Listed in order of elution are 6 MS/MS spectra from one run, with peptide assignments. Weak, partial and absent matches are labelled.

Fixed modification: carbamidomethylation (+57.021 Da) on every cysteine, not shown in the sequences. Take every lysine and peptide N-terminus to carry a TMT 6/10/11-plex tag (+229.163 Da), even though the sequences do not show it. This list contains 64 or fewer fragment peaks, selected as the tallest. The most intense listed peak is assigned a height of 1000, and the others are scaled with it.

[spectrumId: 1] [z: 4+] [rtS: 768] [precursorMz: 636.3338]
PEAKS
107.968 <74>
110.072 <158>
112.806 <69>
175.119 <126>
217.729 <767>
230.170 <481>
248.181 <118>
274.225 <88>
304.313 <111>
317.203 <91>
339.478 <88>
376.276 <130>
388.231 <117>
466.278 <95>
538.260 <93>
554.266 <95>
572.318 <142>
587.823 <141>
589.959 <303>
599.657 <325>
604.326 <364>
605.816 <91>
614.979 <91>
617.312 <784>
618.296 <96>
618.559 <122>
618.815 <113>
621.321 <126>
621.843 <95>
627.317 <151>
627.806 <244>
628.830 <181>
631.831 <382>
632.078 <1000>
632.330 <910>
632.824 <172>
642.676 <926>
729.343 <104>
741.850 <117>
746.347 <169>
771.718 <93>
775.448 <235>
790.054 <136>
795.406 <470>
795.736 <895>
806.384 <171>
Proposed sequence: SAGGDENKENERPSAGSK and a sodium ion in place of a proton (+21.982 Da), position not fixed by the fragments
P(correct): 40%
Fragment matches: 230.170 -> tag ion | 317.203 -> b1+ | 376.276 -> y1+ | 388.231 -> y6++ | 466.278 -> y7++ | 587.823 -> y9++ | 589.959 -> b12+++ | 599.657 -> y12+++ | 617.312 -> b5+ | 631.831 -> p-H2O++++ | 632.078 -> p-NH3++++ | 632.330 -> p-NH3++++ M+1 | 642.676 -> y13+++ | 741.850 -> b10++ | 746.347 -> b6+ | 775.448 -> y6+ | 806.384 -> b11++

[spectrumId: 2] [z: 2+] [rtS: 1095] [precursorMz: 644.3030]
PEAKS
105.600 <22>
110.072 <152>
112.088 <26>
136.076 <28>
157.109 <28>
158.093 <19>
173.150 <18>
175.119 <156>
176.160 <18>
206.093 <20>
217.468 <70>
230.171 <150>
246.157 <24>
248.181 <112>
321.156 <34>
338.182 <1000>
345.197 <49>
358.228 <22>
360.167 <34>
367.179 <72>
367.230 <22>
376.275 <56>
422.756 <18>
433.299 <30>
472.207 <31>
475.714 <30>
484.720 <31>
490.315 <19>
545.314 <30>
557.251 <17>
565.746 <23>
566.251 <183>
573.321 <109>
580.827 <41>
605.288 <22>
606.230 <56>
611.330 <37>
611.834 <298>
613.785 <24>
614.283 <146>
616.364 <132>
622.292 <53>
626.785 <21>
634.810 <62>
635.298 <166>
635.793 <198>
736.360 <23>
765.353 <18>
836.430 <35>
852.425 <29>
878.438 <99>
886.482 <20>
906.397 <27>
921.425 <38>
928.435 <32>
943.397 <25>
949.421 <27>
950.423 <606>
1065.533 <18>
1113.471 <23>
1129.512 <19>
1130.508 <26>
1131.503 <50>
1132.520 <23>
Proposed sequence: DTHVMDYR with a sodium ion in place of a proton (+21.982 Da); the site is not settled
P(correct): 90%
Fragment matches: 110.072 -> immonium H | 112.088 -> immonium R-NH3 | 136.076 -> immonium Y | 157.109 -> y1-H2O+ | 158.093 -> y1-NH3+ | 175.119 -> y1+ | 230.171 -> tag ion | 321.156 -> y2-NH3+ | 338.182 -> y2+ | 345.197 -> b1+ | 472.207 -> y7++ | 475.714 -> b6++ | 557.251 -> b7++ | 606.230 -> y4+ | 635.298 -> p-H2O++ | 635.793 -> p-NH3++ | 950.423 -> b6+

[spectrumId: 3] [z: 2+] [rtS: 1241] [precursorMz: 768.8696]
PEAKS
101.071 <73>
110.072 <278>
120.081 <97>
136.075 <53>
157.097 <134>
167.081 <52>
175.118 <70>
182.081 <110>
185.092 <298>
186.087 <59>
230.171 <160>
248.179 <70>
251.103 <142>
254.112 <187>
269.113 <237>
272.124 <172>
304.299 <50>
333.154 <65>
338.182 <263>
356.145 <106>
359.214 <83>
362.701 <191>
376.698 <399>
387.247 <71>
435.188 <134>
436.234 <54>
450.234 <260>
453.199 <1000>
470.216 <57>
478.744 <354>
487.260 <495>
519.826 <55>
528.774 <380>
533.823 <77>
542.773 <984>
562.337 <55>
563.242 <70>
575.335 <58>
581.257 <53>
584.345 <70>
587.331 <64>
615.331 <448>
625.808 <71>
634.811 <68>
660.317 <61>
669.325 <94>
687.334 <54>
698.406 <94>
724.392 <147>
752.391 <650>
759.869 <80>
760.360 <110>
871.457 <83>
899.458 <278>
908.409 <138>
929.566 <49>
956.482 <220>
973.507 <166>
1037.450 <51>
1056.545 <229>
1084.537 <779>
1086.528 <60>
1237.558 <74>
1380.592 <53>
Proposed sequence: EQQHFGQPSSY
P(correct): 99%
Formula: C65[13C]4H98N17[15N]O22 | Precursor error: +2.5 ppm | Bonds covered: 9 of 10 | Source protein: Kynurenine--oxoglutarate transaminase 1 (Kyat1, Q08415) | Order not fixed by the main ion series: none
Fragment matches: 101.071 -> immonium Q | 110.072 -> immonium H | 120.081 -> immonium F | 136.075 -> immonium Y | 157.097 -> PS-CO internal | 167.081 -> PS-H2O internal | 182.081 -> y1+ | 185.092 -> PS internal | 186.087 -> GQ internal | 230.171 -> tag ion | 251.103 -> y2-H2O+ | 254.112 -> PSS-H2O internal | 269.113 -> y2+ | 272.124 -> PSS internal | 333.154 -> FGQ internal | 356.145 -> y3+ | 359.214 -> b1+ | 435.188 -> y4-H2O+ | 450.234 -> b5++ | 453.199 -> y4+ | 470.216 -> QHFG internal | 478.744 -> b6++ | 542.773 -> b7++ | 563.242 -> y5-H2O+ | 581.257 -> y5+ | 587.331 -> a3+ | 615.331 -> b3+ | 625.808 -> b9-H2O++ | 634.811 -> b9++ | 669.325 -> b10-H2O++ | 724.392 -> a4+ | 752.391 -> b4+ | 759.869 -> p-H2O++ | 760.360 -> p-NH3++ | 871.457 -> a5+ | 899.458 -> b5+ | 956.482 -> b6+ | 1056.545 -> a7+ | 1084.537 -> b7+

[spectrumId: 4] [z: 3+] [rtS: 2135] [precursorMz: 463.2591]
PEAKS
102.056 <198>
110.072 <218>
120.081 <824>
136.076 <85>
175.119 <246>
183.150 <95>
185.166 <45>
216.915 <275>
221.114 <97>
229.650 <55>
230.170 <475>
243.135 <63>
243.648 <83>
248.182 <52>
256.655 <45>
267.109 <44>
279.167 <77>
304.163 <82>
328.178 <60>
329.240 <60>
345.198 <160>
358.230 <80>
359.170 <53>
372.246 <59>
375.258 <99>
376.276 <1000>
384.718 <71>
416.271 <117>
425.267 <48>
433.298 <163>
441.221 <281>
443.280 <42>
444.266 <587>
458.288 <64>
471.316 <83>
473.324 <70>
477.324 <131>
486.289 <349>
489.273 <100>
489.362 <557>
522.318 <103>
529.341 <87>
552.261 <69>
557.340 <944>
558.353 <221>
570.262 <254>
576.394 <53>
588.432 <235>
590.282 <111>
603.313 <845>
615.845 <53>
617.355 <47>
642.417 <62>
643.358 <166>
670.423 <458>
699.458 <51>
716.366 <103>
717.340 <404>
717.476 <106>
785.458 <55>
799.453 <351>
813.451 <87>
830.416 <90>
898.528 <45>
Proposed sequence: DVLLFEHER at M+1
P(correct): 99%
Formula: C60[13C]4H100N15[15N]O18 | Bonds covered: 8 of 8 | Source protein: Transmembrane protein 223 (Tmem223, D4AC93) | Order not fixed by the main ion series: none
Fragment matches: 102.056 -> immonium E | 110.072 -> immonium H | 120.081 -> immonium F | 175.119 -> y1+ | 221.114 -> y3++ | 230.170 -> tag ion | 304.163 -> y2+ | 345.198 -> b1+ | 359.170 -> y5++ | 416.271 -> a2+ | 441.221 -> y3+ | 444.266 -> b2+ | 570.262 -> y4+ | 717.340 -> y5+ | 830.416 -> y6+

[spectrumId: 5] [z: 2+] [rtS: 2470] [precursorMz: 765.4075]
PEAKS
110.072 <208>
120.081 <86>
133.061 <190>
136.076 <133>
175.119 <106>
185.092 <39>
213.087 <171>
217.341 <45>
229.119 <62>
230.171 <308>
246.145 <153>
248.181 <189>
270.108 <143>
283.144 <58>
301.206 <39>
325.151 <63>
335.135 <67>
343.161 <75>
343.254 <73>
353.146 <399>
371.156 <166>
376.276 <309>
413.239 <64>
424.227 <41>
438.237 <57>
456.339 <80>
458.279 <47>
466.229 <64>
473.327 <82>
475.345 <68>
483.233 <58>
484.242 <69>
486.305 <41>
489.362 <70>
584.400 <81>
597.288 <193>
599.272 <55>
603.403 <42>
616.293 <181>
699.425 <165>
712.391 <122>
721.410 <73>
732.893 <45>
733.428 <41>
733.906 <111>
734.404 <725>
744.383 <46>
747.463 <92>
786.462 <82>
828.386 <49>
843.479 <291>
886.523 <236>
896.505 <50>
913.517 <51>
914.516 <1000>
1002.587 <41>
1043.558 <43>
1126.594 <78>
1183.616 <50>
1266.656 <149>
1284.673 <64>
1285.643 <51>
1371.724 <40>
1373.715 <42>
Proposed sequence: LLQDSGAPDGTLN
P(correct): 99%
Formula: C62[13C]4H109N16[15N]O24 | Precursor error: +4.5 ppm | Bonds covered: 11 of 12 | Source protein: Methylmalonate-semialdehyde/malonate-semialdehyde dehydrogenase [acylating], mitochondrial (Aldh6a1, Q02253) | Order not fixed by the main ion series: P8-D9
Fragment matches: 133.061 -> y1+ | 229.119 -> y2-NH3+ | 230.171 -> tag ion | 246.145 -> y2+ | 270.108 -> PDG internal | 343.254 -> b1+ | 371.156 -> PDGT internal | 456.339 -> b2+ | 484.242 -> PDGTL internal | 584.400 -> b3+ | 599.272 -> y6-NH3+ | 616.293 -> y6+ | 699.425 -> b4+ | 786.462 -> b5+ | 843.479 -> b6+ | 886.523 -> a7+ | 896.505 -> b7-H2O+ | 914.516 -> b7+ | 1126.594 -> b9+ | 1183.616 -> b10+ | 1266.656 -> b11-H2O+ | 1284.673 -> b11+

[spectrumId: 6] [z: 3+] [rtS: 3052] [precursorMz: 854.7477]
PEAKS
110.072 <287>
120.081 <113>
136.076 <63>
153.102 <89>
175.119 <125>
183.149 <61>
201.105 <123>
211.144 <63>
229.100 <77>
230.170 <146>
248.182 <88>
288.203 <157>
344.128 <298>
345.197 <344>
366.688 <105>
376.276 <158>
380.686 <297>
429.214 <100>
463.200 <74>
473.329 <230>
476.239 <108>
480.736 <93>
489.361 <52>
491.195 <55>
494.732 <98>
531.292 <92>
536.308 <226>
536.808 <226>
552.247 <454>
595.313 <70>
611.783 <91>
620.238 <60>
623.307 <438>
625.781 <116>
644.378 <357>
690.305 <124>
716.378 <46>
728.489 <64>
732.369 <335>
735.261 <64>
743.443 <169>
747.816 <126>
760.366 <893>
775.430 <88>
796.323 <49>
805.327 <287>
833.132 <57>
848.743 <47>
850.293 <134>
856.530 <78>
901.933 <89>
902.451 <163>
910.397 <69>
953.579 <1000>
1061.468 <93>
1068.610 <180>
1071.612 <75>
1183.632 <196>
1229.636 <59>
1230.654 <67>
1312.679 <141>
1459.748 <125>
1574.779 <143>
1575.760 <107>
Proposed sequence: N(deam)MFHPMDFEDDPLVLNEIR
P(correct): 99%
Formula: C111[13C]4H173N26[15N]O35S2 | Precursor error: +3.1 ppm | Bonds covered: 17 of 18 | Source protein: 17S U2 SnRNP complex component HTATSF1 (Htatsf1, A6KSQ2) | Order not fixed by the main ion series: N16-E17
Fragment matches: 110.072 -> immonium H | 120.081 -> immonium F | 175.119 -> y1+ | 183.149 -> PL-CO internal | 201.105 -> PM-CO internal | 211.144 -> PL internal | 229.100 -> PM internal | 230.170 -> tag ion | 288.203 -> y2+ | 344.128 -> PMD internal | 345.197 -> b1+ | 380.686 -> b4++ | 429.214 -> b5++ | 476.239 -> b2+ | 491.195 -> PMDF internal | 494.732 -> b6++ | 531.292 -> y4+ | 552.247 -> b7++ | 595.313 -> a3+ | 620.238 -> PMDFE internal | 623.307 -> b3+ | 625.781 -> b8++ | 644.378 -> y5+ | 690.305 -> b9++ | 732.369 -> a4+ | 743.443 -> y6+ | 747.816 -> b10++ | 760.366 -> b4+ | 796.323 -> b11-H2O++ | 805.327 -> b11++ | 848.743 -> p-H2O+++ | 856.530 -> y7+ | 901.933 -> y15++ | 910.397 -> b13++ | 953.579 -> y8+ | 1068.610 -> y9+ | 1183.632 -> y10+ | 1312.679 -> y11+ | 1459.748 -> y12+ | 1574.779 -> y13+

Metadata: Origin (species): Rattus norvegicus. Recorded for this sample: material: adenohypophysis; multiplexed conditions: negative control and GnRH (gonadorelin) treated. The protein sample was treated with trypsin for digestion. Instrument = Q Exactive HF; fragmentation = HCD.